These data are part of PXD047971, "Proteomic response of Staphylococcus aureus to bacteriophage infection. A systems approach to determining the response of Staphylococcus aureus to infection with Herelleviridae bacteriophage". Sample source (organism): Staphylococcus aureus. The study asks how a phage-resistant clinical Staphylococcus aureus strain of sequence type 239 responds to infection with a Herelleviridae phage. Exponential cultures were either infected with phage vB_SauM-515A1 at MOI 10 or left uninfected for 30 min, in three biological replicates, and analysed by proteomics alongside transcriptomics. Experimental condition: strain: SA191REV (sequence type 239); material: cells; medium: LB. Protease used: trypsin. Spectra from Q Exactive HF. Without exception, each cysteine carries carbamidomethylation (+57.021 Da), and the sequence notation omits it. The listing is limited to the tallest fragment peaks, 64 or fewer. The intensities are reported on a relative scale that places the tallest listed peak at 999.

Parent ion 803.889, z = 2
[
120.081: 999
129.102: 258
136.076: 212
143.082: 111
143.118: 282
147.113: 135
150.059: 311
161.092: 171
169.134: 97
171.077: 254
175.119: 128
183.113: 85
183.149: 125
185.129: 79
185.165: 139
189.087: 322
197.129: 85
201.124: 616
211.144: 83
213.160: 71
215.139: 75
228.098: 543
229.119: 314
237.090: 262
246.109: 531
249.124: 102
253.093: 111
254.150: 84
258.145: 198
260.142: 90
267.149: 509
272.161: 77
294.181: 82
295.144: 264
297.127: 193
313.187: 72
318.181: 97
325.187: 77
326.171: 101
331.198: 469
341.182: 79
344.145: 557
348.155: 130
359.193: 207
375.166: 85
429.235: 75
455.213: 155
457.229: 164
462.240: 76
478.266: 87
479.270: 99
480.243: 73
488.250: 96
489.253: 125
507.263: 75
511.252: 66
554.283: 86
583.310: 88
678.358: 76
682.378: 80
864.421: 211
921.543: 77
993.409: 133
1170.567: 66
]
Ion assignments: 150.06 y1 +M, 237.09 y2 +S, 229.12 b2 +DL, 344.15 b3 +D, 457.23 b4 +I, 1170.57 b10, 201.12 a2, 429.24 a4
Possible identities: {"DLDIMKPIDEVTSM": "80%", "something else": "20%"}
Neutral mass: 1605.763 Da